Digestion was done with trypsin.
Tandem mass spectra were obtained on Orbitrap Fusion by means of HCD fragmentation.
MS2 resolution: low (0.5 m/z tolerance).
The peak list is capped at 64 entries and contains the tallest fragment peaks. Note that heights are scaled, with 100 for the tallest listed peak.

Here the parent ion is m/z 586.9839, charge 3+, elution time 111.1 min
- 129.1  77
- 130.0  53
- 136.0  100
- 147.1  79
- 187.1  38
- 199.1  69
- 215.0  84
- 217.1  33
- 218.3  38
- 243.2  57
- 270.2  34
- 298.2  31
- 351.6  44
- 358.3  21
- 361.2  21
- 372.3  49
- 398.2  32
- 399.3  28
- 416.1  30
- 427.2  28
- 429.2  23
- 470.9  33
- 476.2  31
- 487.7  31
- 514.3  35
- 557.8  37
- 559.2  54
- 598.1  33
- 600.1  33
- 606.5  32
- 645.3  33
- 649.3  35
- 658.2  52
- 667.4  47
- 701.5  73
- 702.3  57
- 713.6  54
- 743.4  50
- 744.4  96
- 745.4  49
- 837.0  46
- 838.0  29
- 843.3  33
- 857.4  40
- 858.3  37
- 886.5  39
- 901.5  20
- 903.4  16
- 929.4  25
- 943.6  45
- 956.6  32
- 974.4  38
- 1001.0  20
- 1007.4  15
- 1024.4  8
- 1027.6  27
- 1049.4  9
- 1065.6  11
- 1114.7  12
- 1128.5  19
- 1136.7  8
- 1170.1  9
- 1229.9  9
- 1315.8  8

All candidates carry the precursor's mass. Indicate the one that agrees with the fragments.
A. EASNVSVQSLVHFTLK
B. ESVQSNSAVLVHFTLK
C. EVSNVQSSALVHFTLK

It's B: ESVQSNSAVLVHFTLK.

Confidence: confident
Ions assigned:
mz,ion
129.1,y1-H2O+
147.1,y1+
217.1,b2+
361.2,y3+
372.3,y10+++
427.2,b4-NH3+
429.2,y7++
514.3,y9++
557.8,y10++ or b11++
645.3,y5+ or b6+
658.2,y12++
744.4,y6+
745.4,y6+ isotope
857.4,y7+
956.6,y8+
1027.6,y9+
1114.7,y10+
1315.8,y12+